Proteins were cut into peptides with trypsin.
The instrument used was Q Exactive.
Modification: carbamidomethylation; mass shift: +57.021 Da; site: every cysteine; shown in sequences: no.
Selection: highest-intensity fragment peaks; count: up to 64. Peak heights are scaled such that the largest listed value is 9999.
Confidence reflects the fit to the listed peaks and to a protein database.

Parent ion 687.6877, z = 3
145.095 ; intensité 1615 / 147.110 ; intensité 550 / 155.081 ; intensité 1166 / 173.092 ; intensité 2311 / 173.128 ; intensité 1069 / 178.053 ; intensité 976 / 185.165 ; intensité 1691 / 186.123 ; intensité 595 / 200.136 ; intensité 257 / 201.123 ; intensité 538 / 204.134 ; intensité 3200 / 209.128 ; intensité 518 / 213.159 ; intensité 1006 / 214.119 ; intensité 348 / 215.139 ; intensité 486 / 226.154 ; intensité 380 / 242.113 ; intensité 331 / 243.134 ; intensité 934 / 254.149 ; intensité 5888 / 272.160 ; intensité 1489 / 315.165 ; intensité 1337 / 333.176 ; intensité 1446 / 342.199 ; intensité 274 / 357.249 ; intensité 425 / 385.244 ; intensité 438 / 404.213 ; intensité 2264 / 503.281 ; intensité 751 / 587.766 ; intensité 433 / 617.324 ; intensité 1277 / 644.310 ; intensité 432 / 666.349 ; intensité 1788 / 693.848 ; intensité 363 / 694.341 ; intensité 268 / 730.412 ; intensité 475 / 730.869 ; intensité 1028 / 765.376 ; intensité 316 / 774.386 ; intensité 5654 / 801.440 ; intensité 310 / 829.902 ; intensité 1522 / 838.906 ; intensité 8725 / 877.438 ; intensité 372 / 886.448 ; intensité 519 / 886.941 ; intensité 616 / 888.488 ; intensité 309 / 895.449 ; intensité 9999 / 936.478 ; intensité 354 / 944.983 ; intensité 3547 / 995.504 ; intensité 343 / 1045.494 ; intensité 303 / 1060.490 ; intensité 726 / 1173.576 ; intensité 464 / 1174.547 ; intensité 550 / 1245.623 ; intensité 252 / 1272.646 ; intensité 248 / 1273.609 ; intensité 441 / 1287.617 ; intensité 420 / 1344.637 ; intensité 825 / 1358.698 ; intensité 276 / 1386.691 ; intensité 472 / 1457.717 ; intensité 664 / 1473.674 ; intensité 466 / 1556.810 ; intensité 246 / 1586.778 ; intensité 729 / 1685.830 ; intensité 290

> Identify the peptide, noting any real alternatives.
{"ATVLESEGTRESAINVAEGK": 0.99}

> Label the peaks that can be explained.
145.095 a2
147.110 y1
155.081 b2-H2O
173.092 b2
173.128 TV-CO internal
185.165 VL-CO internal
186.123 y2-H2O
201.123 TV internal
204.134 y2
213.159 VL internal
214.119 NV internal
215.139 LE-CO internal
243.134 LE internal
254.149 b3-H2O
272.160 b3
315.165 y3-H2O
333.176 y3
357.249 a4
385.244 b4
404.213 y4
503.281 y5
617.324 y6
666.349 y13 2+
730.412 y7
730.869 y14 2+
765.376 y15-H2O 2+
774.386 y15 2+
801.440 y8
829.902 y16-H2O 2+
838.906 y16 2+
886.448 y17-H2O 2+
886.941 y17-NH3 2+
895.449 y17 2+
936.478 y18-NH3 2+
944.983 y18 2+
995.504 y19 2+
1173.576 b11